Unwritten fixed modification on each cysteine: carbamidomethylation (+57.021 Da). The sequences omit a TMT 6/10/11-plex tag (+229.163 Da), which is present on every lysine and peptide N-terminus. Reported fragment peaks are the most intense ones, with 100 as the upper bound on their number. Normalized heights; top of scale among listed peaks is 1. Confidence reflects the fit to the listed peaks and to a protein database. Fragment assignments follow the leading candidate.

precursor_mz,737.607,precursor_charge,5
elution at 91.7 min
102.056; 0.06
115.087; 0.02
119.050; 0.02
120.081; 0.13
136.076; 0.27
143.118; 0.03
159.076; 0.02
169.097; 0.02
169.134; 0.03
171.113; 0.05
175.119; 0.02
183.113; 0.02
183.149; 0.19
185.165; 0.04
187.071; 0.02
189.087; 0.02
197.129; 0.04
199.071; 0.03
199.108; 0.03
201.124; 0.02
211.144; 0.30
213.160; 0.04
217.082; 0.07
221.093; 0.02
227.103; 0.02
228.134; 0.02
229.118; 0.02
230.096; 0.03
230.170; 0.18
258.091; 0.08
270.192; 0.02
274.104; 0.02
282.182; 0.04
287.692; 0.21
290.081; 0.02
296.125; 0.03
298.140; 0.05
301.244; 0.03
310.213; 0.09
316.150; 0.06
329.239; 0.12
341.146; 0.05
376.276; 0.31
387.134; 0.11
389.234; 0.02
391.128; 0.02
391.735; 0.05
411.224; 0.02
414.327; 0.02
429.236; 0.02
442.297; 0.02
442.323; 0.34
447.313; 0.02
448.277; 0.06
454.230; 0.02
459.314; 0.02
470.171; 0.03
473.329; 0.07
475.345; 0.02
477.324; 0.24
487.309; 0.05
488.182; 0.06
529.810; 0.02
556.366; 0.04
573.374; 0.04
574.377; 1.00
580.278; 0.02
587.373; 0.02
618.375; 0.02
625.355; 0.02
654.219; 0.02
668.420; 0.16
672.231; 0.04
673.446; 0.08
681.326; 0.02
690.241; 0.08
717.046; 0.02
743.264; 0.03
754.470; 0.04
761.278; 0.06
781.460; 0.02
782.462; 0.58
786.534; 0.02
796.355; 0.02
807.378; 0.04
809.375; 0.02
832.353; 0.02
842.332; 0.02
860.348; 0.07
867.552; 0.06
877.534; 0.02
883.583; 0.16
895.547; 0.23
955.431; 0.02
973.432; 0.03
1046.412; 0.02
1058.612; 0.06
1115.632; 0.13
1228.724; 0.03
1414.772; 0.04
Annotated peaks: immonium E (102.056); immonium Y (136.076); int GI-CO (143.118); int GE-CO (159.076); int VP-CO (169.134); int GI (171.113); int LP-CO (183.149); int VL-CO (185.165); int GE (187.071); int TS (189.087); int VP (197.129); int SE-H2O (199.071); int PT (199.108); int EV-CO (201.124); int LP (211.144); int VL (213.160); int SE (217.082); int YG (221.093); int PE (227.103); int NI (228.134); int EV (229.118); int PC-CO (230.096); cleaved tag (230.170); int PC (258.091); int SDA (274.104); y3^2 (287.692); int CE (290.081); int VSE-H2O (298.140); a1 (301.244); int VPL (310.213); int VSE (316.150); b1 (329.239); int PEN (341.146); y1 (376.276); int EPC (387.134); int CET (391.128); a2 (414.327); int LVSE (429.236); y6^2 (442.297); b2 (442.323); int LPEN (454.230); y2-H2O (459.314); y2 (477.324); int PCET (488.182); y3-H2O (556.366); y3 (574.377); b4 (668.420); y4 (673.446); int PCETSD (690.241); a5 (754.470); b5 (782.462); y5 (786.534); a6 (867.552); b6-H2O (877.534); y6 (883.583); b6 (895.547); b7 (1058.612); b8 (1115.632); b9 (1228.724); b11 (1414.772)
Putative peptide: VLPENIYGIGEPCETSDAVLVSEVPLVPTK
Certainty: confident, 99%
Monoisotopic mass: 3682.9785 Da
Intensity explained: 83%
Precursor neutral mass: 3682.999 Da
Order not shown by the fragments: P3-E4, G10-E11, P12-V24

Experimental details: The sample is from Mus musculus. Sample details: material: skeletal muscle. Digestion was done with trypsin. Spectra from Q Exactive HF.